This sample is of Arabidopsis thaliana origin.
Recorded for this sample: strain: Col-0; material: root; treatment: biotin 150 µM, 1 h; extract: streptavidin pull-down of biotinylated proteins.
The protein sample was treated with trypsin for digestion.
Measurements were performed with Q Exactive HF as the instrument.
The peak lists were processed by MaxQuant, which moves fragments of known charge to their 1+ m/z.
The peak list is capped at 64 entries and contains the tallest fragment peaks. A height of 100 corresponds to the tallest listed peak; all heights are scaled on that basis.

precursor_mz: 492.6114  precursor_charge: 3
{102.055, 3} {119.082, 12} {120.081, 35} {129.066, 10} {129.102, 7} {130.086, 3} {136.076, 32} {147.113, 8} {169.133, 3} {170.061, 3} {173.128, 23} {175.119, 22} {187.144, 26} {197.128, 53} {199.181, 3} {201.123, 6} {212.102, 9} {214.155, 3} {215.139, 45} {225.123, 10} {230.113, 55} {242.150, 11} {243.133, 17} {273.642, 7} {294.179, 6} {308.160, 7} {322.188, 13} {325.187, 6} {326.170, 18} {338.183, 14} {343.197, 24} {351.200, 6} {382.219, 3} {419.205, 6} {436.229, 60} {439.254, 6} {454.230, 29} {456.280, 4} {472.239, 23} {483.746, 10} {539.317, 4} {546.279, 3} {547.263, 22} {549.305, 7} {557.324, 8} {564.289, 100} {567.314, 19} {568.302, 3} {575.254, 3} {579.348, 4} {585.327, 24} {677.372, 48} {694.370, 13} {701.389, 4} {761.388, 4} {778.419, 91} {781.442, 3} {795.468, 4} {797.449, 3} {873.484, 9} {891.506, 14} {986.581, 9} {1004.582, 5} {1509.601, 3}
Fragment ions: 102.055 a1, 120.081 immonium F, 175.119 y1, 212.102 int TQ-H2O, 214.155 int QL-CO, 215.139 a2, 225.123 b2-H2O, 230.113 int TQ, 242.150 int QL, 243.133 b2, 322.188 y2, 325.187 int ITQ-H2O, 326.170 b3-H2O, 343.197 int ITQ, 419.205 y3-NH3, 436.229 y3, 454.230 b4-H2O, 456.280 int ITQL, 472.239 b4, 546.279 y4-H2O, 547.263 y4-NH3, 557.324 a5, 564.289 y4, 567.314 b5-H2O, 568.302 b5-NH3, 585.327 b5, 677.372 y5, 761.388 y6-NH3, 778.419 y6, 781.442 b7-H2O, 873.484 y7-H2O, 891.506 y7, 986.581 y8-H2O, 1004.582 y8
What it could be:
  EITQLLTLQNFR (confidence 0.99)
Mods: none | Mass error: -1.4 ppm | Explained intensity: 72% | Bond coverage: 9 of 11